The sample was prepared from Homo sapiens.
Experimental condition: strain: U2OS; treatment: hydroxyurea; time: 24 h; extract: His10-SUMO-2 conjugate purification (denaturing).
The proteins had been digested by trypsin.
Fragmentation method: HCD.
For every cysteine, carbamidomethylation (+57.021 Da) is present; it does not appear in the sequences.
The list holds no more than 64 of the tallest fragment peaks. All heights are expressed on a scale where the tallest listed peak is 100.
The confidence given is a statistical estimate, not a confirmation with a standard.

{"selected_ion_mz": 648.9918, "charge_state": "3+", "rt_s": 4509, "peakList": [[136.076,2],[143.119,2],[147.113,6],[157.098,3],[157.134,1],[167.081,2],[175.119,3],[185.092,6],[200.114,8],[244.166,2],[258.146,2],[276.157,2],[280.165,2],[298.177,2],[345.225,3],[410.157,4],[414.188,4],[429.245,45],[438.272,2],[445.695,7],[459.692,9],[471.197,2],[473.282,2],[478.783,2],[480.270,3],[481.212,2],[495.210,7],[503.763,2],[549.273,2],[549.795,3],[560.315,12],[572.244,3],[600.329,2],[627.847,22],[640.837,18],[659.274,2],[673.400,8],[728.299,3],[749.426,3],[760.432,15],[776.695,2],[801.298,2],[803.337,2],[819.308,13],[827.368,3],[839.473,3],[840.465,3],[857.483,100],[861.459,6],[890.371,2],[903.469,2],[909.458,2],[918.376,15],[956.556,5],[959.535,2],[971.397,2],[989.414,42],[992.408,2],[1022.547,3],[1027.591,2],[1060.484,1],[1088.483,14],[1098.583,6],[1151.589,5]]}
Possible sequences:
  DAFHTSCVAVPSISQGLR (very strong)
Formula: C83H133N25O27S
Theoretical neutral mass: 1943.9523 Da
Protein: Lysine-specific demethylase 5B (KDM5B, Q9UGL1)
Location: 1197-1214
Taxon: Homo sapiens
What each peak is: y1+ (175.119) | y3+ (345.225) | y4+ (473.282) | y5+ (560.315) | y6+ (673.400) | y7+ (760.432) | y8+ (857.483) | y8++ (429.245) | y9+ (956.556) | y9++ (478.783) | y10+ (1027.591) | b4+ (471.197) | b5+ (572.244) | b6+ (659.274) | b7+ (819.308) | b7++ (410.157) | b8+ (918.376) | b8++ (459.692) | b9+ (989.414) | b9++ (495.210) | b10+ (1088.483) | y8-H2O+ (839.473) | y8-NH3+ (840.465) | b7-H2O+ (801.298) | b9-H2O+ (971.397) | a10+ (1060.484) | internal PS-CO (157.098) | internal PS-H2O (167.081) | internal PS (185.092) | internal PSI-H2O (280.165) | internal PSI (298.177)